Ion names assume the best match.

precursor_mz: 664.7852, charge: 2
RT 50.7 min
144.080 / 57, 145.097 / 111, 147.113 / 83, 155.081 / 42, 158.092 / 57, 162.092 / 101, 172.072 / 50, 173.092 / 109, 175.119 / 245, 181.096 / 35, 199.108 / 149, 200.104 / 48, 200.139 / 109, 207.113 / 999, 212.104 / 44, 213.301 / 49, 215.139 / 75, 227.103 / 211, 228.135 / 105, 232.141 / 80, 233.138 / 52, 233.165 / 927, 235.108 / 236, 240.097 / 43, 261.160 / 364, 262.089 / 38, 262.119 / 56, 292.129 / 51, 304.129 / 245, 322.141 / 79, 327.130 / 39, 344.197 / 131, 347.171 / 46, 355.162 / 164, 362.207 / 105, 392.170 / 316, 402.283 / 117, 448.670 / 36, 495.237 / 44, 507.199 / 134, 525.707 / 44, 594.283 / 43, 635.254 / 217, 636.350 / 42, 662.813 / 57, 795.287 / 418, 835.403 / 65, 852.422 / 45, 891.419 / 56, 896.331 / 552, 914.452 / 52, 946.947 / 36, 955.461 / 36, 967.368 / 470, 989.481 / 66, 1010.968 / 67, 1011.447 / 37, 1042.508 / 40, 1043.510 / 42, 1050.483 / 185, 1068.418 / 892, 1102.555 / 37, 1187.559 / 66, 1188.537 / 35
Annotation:
  175.119 y1
  232.141 y2
  392.170 y3
  507.199 y4
  635.254 y5
  795.287 y6
  896.331 y7
  448.670 y7++
  967.368 y8
  1068.418 y9
  261.160 b2
  362.207 b3
  158.092 y1-NH3
  525.707 y9-H2O++
  344.197 b3-H2O
  233.165 a2
  145.097 int TA-CO
  155.081 int TA-H2O
  173.092 int TA
  215.139 int LT
ID: FLTATC[+57.0215]QDC[+57.0215]GR, 0.90
Modifications: carbamidomethylation on C6 and carbamidomethylation on C9
Chemical formula: C53H85N17O19S2
Calculated mass: 1327.5649 Da
Share of listed intensity explained: 56%
Cleavages seen: 9 of 10
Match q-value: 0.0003
From protein: Serine protease hepsin (Hpn, Q05511)
Position in protein: 144-154
Species: Rattus norvegicus
Measured neutral mass: 1327.556 Da

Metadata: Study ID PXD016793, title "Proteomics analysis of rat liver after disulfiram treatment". The material is from Rattus norvegicus. The sample: strain: Sprague-Dawley; material: liver; treatment: disulfiram; dose: 100 mg/kg body weight; medium: standard diet; time: 12 weeks. The proteins underwent trypsin digestion. These are HCD spectra acquired on Q Exactive.